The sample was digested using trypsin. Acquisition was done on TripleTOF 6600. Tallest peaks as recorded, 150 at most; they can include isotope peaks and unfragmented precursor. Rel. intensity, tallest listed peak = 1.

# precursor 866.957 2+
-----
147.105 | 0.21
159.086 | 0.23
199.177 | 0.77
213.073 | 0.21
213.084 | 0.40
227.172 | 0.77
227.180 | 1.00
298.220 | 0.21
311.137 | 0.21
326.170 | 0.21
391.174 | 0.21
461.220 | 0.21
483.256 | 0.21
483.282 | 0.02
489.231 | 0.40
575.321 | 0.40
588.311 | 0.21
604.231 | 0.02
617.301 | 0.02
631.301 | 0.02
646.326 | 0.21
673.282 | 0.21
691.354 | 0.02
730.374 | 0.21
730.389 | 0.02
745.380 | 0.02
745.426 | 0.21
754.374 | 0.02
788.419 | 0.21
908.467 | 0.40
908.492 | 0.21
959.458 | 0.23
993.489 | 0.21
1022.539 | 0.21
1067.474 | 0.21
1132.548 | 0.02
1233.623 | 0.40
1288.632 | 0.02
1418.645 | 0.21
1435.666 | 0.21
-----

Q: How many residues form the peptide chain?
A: 16 residues long.

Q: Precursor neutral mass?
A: 1731.899 Da, i.e. (m/z − 1.00728) × 2.

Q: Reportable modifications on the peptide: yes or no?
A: No modifications to list.

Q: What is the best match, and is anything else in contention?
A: ILASDPDLYVAAIDEK
Confidence: near certain

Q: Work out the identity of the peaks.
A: 391.174 (y3) | 575.321 (y5) | 646.326 (y6) | 745.426 (y7) | 908.467 (y8) | 1233.623 (y11) | 617.301 (y11²⁺) | 1435.666 (y13) | 227.172 (b2) | 298.220 (b3) | 1418.645 (y13-NH3) | 745.380 (y14-NH3²⁺) | 199.177 (a2) | 213.084 (int DP) | 326.170 (int PDL) | 489.231 (int PDLY)